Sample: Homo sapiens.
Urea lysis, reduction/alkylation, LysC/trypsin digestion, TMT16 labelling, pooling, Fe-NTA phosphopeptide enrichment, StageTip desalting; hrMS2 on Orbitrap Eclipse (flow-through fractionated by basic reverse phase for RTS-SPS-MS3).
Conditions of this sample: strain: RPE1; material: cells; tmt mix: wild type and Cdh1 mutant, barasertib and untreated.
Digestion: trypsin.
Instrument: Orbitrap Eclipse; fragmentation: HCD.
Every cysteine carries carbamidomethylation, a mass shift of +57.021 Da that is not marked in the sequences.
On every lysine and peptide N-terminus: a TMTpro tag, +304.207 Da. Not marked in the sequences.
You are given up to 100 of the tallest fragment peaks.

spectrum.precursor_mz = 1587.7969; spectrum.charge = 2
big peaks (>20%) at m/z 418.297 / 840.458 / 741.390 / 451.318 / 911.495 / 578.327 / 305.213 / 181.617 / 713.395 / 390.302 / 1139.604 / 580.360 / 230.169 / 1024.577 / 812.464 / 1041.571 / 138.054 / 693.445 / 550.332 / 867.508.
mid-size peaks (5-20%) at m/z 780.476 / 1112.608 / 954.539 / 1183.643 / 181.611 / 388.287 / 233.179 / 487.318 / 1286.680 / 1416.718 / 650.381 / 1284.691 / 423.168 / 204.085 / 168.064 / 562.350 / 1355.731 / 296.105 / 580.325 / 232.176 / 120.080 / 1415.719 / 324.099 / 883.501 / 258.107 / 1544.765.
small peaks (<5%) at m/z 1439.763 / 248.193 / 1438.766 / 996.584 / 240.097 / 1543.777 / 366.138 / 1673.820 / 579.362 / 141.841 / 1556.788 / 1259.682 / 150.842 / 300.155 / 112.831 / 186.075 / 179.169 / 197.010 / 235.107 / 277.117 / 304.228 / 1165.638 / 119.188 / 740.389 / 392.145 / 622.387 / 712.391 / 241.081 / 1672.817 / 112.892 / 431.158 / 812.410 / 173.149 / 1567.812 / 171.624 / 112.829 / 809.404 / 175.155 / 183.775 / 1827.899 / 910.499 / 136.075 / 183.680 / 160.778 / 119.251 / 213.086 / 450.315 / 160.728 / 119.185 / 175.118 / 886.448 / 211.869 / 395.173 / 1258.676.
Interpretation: LCYVALDFEQEM[Oxidation]ATAASSSSLEK [very high, 99%]
Mods: oxidation on M12
Molecular formula: C125[13C]14H222N28[15N]4O47S2
Calculated mass: 3173.5758 Da
Matched intensity: 76%
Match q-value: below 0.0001
Peak assignments: 451.318 y1, 580.360 y2, 693.445 y3, 780.476 y4, 867.508 y5, 954.539 y6, 1041.571 y7, 1112.608 y8, 1183.643 y9, 1284.691 y10, 1355.731 y11, 418.297 b1, 578.327 b2, 741.390 b3, 840.458 b4, 911.495 b5, 1024.577 b6, 1139.604 b7, 1286.680 b8, 1415.719 b9, 1543.777 b10, 1672.817 b11, 562.350 y2-18, 1165.638 y9-18, 1438.766 y12-64, 1567.812 y13-64, 390.302 a1, 550.332 a2, 713.395 a3, 812.464 a4, 883.501 a5, 996.584 a6, 1258.676 a8, 240.097 int EQ-18, 258.107 int EQ, 277.117 int FE, 296.105 int CY-28, 300.155 int ALD, 324.099 int CY, 392.145 int DFE, 423.168 int CYV, 120.080 imm F, 136.075 imm Y, 305.213 cleaved tag, 1439.763 y12-64+i, 1673.820 b11+i